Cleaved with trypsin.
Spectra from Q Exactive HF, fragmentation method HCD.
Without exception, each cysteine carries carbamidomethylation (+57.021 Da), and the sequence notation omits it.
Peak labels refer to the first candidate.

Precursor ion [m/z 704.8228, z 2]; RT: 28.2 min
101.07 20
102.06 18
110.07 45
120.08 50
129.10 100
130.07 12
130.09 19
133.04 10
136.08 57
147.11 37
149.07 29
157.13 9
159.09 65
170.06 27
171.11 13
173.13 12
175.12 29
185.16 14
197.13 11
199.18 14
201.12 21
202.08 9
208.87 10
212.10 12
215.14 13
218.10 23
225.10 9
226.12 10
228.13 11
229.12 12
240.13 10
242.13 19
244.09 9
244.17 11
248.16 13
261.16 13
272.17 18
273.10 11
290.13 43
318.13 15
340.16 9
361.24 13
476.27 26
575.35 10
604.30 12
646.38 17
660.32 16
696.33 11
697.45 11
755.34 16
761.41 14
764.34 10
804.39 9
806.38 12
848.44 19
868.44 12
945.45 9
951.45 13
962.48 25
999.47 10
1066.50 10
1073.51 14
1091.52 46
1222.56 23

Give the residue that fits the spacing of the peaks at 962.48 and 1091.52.
With a residue mass of 129.04, glutamate (E) matches the gap of 129.04.

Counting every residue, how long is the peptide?
It contains 12 residues.

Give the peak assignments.
147.11 y1 | 248.16 y2 | 361.24 y3 | 476.27 y4 | 575.35 y5 | 646.38 y6 | 761.41 y7 | 848.44 y8 | 962.48 y9 | 1091.52 y10 | 1222.56 y11 | 318.13 b2 | 129.10 y1-H2O | 130.09 y1-NH3 | 945.45 y9-NH3 | 1073.51 y10-H2O | 290.13 a2 | 102.06 imm. E | 159.09 imm. W

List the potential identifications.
{"WMENSDAVDLTK": "99%"}

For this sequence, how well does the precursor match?
Calculated m/z: 704.8243; error: -2.1 ppm.

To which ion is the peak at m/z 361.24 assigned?
For m/z 361.24, the assignment is y3: the last 3 residues (LTK), charge 1+.

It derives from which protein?
Uncharacterized protein (pdam_00016688, A0A3M6V6D2, Pocillopora damicornis), residues 45 to 56 (other genes whose proteins hold it: 1).

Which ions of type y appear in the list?
y1, y2, y3, y4, y5, y6, y7, y8, y9, y10 and y11.